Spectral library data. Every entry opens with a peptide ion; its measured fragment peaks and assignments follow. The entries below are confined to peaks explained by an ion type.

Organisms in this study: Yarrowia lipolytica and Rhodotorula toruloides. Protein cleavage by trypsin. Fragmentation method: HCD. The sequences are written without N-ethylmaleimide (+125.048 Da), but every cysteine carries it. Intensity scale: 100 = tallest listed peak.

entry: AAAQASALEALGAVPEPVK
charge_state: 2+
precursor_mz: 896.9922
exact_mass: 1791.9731
peak_mz: [342.179, 343.232, 401.205, 413.214, 569.327, 668.400, 796.454, 909.544, 980.573, 1109.614, 1222.703, 1380.770, 1451.797]
y: [27, 39, 35, 22, 100, 16, 67, 20, 51, 57, 57, 53, 32]
assignment: ["b4", "y3", "internal-SALE", "b5", "y5", "y6", "y8", "y9", "y10", "y11", "y12", "y14", "y15"]
Estimated probability: 0.99

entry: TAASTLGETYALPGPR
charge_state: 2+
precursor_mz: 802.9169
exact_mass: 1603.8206
peak_mz: [145.096, 173.092, 244.128, 426.245, 713.357, 773.427, 874.482, 1003.510, 1060.549, 1173.631, 1274.686, 1361.726]
y: [8, 16, 13, 38, 11, 20, 24, 22, 100, 39, 22, 13]
assignment: ["a2", "b2", "b3", "y4", "b8-18", "y7", "y8", "y9", "y10", "y11", "y12", "y13"]
Estimated probability: 0.99